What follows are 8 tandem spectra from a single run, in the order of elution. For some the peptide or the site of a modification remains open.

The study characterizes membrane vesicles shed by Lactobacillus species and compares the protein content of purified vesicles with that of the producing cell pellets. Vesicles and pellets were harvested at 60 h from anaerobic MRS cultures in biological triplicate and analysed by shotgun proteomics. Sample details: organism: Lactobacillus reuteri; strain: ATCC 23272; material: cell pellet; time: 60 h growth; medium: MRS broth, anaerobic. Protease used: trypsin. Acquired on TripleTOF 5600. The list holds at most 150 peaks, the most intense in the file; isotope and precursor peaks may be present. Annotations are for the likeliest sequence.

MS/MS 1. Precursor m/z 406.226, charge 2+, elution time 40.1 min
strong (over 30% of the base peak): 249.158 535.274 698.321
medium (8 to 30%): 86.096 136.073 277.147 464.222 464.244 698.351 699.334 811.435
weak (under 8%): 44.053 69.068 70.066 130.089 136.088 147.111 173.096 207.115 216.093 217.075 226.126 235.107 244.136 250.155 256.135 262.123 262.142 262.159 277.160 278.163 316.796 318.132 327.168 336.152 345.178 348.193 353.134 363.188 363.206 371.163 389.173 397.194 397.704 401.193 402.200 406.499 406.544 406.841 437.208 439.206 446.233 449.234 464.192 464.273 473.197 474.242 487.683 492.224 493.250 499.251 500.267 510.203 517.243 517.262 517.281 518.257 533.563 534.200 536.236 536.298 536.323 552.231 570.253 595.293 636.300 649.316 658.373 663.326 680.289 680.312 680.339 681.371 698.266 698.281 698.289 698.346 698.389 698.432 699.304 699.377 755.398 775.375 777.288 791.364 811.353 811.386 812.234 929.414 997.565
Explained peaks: no assignments
Sequence: unidentified
Measured neutral mass: 810.437 Da

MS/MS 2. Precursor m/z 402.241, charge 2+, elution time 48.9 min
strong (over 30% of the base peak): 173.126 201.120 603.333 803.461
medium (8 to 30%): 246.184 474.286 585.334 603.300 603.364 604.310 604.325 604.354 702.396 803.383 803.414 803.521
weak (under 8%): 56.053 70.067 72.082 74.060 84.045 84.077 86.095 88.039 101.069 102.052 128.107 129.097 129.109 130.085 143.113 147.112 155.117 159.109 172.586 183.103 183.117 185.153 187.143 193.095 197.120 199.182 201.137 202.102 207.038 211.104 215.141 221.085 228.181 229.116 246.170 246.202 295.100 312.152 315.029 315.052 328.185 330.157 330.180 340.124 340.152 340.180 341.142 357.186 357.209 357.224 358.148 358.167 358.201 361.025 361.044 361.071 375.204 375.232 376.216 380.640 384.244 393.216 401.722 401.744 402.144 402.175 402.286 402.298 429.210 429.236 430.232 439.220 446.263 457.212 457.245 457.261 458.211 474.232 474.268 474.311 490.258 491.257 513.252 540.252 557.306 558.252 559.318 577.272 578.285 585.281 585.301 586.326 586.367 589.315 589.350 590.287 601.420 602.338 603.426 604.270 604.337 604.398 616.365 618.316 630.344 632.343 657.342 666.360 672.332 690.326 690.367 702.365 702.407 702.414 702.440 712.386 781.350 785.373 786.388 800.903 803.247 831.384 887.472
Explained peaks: 147.11 [y1]; 474.31 [y4]; 603.33 [y5]; 702.41 [y6]; 201.12 [b2]; 330.16 [b3]; 657.34 [b6]; 130.09 [y1-NH3]; 457.26 [y4-NH3]; 585.33 [y5-H2O]; 586.33 [y5-NH3]; 183.12 [b2-H2O]; 312.15 [b3-H2O]; 74.06 [a1]; 173.13 [a2]; 393.22 [prec-H2O++]; 803.46 [prec]; 211.10 [internal-VE-H2O]; 229.12 [internal-VE]; 72.08 [immonium V]; 84.05 [immonium E-H2O]; 84.08 [immonium K-NH3]; 101.07 [immonium Q]; 102.05 [immonium E]
Sequence: TVEQAKK (0.65)
Measured neutral mass: 802.467 Da

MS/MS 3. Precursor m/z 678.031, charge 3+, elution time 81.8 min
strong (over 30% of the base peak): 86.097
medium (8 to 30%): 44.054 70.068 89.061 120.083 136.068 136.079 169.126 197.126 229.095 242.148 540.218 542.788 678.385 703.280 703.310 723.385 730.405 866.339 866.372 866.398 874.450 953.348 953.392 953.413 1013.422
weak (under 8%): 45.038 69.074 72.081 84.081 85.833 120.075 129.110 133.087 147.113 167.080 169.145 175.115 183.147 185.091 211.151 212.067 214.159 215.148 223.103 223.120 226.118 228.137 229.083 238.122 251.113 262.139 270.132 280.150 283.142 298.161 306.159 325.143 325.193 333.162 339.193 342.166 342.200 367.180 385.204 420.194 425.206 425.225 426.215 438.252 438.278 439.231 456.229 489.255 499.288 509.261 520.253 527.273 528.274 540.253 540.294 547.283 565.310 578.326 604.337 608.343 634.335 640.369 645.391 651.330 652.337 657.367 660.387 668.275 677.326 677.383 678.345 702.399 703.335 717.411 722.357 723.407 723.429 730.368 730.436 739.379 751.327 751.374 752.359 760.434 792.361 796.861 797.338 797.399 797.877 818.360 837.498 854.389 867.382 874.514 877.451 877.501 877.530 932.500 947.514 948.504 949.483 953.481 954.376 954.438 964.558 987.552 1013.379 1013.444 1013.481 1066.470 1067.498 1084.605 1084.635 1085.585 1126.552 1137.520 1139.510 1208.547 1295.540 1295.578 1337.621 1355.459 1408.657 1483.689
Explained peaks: 147.11 [y1]; 645.39 [y6]; 760.43 [y7]; 874.45 [y8]; 987.55 [y9]; 1084.61 [y10]; 542.79 [y10++]; 578.33 [y11++]; 520.25 [b4]; 730.41 [b6]; 877.45 [b7]; 439.23 [b7++]; 948.50 [b8]; 70.07 [immonium P]; 72.08 [immonium V]; 84.08 [immonium K-NH3]; 86.10 [immonium L/I]; 120.08 [immonium F]
Sequence: KYDLPIFAPINDQGVLTK (0.75)
Measured neutral mass: 2031.071 Da
Probably mixed in: AGIPVPSLSAAISYYDSYR, 3+, precursor 677.34. Ions: 175.12 [y1]; 242.15 [b3]; 425.21 [y3]; 703.31 [y5]; 866.37 [y6]; 953.39 [y7]; 1066.47 [y8]; 1137.52 [y9]; 1208.55 [y10]; 1295.58 [y11]; 1408.66 [y12]

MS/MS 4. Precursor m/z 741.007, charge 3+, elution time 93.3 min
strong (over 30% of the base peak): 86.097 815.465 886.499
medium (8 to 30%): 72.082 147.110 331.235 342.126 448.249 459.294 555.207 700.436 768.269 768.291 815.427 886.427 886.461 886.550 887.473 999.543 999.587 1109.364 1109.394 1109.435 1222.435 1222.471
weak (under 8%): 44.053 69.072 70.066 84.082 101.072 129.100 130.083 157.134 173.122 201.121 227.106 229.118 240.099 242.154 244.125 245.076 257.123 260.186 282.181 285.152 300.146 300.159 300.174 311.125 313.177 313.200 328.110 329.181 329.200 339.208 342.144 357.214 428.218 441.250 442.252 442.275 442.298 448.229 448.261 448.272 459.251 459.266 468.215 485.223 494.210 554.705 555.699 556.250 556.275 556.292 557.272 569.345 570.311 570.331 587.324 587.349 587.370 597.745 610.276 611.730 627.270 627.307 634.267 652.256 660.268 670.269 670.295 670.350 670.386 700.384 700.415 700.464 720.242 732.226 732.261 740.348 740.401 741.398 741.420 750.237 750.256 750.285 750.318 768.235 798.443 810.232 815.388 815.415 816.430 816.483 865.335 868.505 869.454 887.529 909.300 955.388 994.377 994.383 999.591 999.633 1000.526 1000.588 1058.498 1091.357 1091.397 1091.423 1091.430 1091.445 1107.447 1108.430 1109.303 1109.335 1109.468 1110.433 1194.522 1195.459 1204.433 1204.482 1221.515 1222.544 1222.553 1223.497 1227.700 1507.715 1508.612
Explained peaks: no assignments
Sequence: no confident match
Measured neutral mass: 2219.999 Da

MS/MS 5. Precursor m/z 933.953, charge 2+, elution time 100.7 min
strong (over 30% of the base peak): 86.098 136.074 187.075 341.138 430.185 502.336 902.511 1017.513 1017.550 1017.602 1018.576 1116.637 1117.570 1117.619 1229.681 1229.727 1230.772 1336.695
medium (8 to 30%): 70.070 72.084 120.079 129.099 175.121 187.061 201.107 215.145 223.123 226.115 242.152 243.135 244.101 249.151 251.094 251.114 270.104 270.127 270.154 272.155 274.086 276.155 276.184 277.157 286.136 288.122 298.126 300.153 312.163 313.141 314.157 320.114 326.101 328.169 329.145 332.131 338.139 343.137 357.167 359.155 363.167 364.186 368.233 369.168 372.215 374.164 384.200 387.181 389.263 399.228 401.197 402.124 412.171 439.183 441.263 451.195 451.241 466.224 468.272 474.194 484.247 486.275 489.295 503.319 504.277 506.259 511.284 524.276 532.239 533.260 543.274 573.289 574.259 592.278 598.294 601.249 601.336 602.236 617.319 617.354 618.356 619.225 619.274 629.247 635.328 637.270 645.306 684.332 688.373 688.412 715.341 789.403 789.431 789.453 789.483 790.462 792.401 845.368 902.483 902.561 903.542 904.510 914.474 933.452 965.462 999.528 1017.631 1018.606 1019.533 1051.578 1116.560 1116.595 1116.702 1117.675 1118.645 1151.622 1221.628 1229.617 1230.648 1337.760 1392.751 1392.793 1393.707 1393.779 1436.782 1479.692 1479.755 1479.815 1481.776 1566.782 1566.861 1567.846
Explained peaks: no assignments
Sequence: no reliable match
Measured neutral mass: 1865.891 Da

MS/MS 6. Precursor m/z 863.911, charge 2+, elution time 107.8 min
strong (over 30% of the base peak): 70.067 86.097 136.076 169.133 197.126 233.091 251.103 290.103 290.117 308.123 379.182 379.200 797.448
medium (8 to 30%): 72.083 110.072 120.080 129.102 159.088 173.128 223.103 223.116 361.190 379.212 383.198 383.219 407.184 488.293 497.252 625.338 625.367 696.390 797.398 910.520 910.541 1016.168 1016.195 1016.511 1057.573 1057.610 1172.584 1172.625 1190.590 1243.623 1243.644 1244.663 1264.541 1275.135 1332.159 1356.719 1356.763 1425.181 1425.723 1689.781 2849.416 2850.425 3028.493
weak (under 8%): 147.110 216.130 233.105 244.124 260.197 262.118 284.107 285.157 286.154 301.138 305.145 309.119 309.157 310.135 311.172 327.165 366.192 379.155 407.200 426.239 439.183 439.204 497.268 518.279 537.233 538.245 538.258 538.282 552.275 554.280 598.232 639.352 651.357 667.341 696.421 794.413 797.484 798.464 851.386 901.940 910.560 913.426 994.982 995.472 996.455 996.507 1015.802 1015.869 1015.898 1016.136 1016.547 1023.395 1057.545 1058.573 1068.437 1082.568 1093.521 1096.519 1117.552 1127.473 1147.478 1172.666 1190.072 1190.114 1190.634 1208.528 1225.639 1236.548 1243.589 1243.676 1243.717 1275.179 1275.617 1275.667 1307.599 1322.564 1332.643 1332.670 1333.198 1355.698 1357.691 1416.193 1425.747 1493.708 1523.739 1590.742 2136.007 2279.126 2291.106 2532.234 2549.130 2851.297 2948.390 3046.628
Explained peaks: no assignments
Sequence: no confident match
Measured neutral mass: 1725.807 Da

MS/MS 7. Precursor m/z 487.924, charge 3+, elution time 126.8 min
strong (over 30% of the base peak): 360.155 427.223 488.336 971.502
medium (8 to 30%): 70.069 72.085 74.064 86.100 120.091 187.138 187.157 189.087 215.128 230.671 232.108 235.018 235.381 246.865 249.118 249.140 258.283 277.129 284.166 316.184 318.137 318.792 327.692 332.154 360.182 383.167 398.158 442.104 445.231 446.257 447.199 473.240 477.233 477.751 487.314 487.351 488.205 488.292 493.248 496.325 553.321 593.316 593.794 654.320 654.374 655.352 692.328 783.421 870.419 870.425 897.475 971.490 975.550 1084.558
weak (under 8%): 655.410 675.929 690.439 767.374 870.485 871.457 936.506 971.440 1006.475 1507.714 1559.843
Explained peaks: no assignments
Sequence: no peptide assigned
Measured neutral mass: 1460.750 Da

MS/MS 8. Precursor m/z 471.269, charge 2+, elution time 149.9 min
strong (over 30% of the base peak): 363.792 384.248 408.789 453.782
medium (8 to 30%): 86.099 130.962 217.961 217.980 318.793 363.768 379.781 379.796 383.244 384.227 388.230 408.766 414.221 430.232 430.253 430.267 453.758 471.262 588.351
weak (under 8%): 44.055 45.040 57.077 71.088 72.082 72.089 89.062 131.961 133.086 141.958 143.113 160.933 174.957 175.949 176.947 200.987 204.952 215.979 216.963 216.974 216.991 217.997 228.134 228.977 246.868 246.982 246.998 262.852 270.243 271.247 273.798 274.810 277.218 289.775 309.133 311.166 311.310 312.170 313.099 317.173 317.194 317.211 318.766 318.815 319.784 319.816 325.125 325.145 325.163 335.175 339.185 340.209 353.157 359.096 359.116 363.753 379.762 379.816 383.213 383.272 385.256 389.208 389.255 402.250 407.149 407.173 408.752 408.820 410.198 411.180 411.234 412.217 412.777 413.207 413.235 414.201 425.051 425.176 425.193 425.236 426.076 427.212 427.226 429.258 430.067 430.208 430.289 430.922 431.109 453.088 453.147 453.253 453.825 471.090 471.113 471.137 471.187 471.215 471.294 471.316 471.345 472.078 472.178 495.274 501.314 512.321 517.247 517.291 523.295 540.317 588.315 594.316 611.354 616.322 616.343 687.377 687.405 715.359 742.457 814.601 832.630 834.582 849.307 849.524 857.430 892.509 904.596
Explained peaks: no assignments
Sequence: unassigned
Measured neutral mass: 940.523 Da